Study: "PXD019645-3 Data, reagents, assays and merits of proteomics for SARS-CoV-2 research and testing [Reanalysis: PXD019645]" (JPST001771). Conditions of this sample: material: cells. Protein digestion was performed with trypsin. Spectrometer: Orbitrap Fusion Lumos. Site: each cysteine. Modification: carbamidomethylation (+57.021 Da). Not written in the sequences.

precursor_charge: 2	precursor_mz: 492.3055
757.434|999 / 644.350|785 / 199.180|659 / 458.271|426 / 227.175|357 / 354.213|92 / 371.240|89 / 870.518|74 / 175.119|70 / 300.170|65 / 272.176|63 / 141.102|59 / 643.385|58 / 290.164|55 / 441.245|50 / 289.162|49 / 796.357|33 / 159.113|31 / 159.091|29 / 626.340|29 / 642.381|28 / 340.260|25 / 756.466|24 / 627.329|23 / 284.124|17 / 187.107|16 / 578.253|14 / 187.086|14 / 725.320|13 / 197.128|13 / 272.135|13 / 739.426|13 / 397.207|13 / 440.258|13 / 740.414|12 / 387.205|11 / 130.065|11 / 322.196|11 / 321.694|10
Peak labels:
ion	m/z
y1 +R	175.119
y3 +PV	371.240
y4 +S	458.271
y5 +W	644.350
y6 +I	757.434
y7 +I	870.518
b2 +LI	227.175
b3 +I	340.260
y3-NH3	354.213
y4-H2O	440.258
y4-NH3	441.245
y5-H2O	626.340
y5-NH3	627.329
y6-H2O	739.426
y6-NH3	740.414
a2	199.180
internal-PV	197.128
internal-IW-CO	272.176
internal-IW	300.170
internal-IWS	387.205
Imm-W	159.091
Rank 1: LIIWSPVR
Confidence in the match: 99%
PTMs: none
Formula: C48H78N12O10
Calculated mass: 982.5964 Da
Bonds covered: 6 of 7
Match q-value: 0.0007
Residues whose order the peaks leave open: P6-V7